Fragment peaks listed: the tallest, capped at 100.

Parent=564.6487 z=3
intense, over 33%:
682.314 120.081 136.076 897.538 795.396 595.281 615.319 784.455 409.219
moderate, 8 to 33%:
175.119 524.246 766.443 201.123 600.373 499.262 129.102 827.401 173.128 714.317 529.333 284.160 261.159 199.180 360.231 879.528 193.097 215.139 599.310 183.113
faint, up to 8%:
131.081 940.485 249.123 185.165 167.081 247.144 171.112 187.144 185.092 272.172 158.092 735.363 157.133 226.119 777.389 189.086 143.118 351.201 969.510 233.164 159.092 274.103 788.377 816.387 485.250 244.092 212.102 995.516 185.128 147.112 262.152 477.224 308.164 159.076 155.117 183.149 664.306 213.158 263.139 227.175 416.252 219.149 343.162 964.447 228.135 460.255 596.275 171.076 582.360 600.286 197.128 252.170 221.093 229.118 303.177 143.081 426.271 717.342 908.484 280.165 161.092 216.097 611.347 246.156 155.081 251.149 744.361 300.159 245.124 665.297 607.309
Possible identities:
- KSTVIAPSILSADFSR (high)
PTMs: none
Chemical formula: C75H126N20O24
Calculated mass: 1690.9254 Da
Mass error: -0.7 ppm
Intensity explained: 61%
Bond coverage: 13 of 15
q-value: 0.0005
Cleavage: one end was not made by the enzyme
Order not shown by the fragments: K1-T3
Peaks accounted for: 175.119 = y1+ +R, 262.152 = y2+ +S, 409.219 = y3+ +F, 524.246 = y4+ +D, 595.281 = y5+ +A, 682.314 = y6+ +S, 795.396 = y7+ +L, 908.484 = y8+ +I, 995.516 = y9+ +S, 159.092 = b3++ +KST, 416.252 = b4+ +V, 529.333 = b5+ +I, 600.373 = b6+ +A, 784.455 = b8+ +PS, 897.538 = b9+ +I, 158.092 = y1-NH3+, 245.124 = y2-NH3+, 664.306 = y6-H2O+, 777.389 = y7-H2O+, 300.159 = b3-NH3+, 582.360 = b6-H2O+, 766.443 = b8-H2O+, 879.528 = b9-H2O+, 131.081 = int SA-CO, 157.133 = int IA-CO, 159.076 = int SA, 161.092 = int ST-CO, 167.081 = int PS-H2O, 171.076 = int ST-H2O, 173.128 = int TV-CO, 183.113 = int TV-H2O, 185.092 = int PS, 185.128 = int IA, 185.165 = int VI-CO, 189.086 = int ST, 199.180 = int IL-CO, 201.123 = int TV, 213.158 = int VI, 227.175 = int IL, 274.103 = int SAD, 120.081 = immonium F

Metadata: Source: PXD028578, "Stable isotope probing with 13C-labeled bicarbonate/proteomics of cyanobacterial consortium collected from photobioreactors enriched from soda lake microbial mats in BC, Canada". This sample is of Phormidium sp. OSCR origin. The sample: material: cell pellet; treatment: 13C-bicarbonate (2% 13C); setting: stirred photobioreactor, 16:8 h light:dark. Cleavage enzyme: trypsin. Tandem mass spectra were obtained on Q Exactive by means of HCD fragmentation.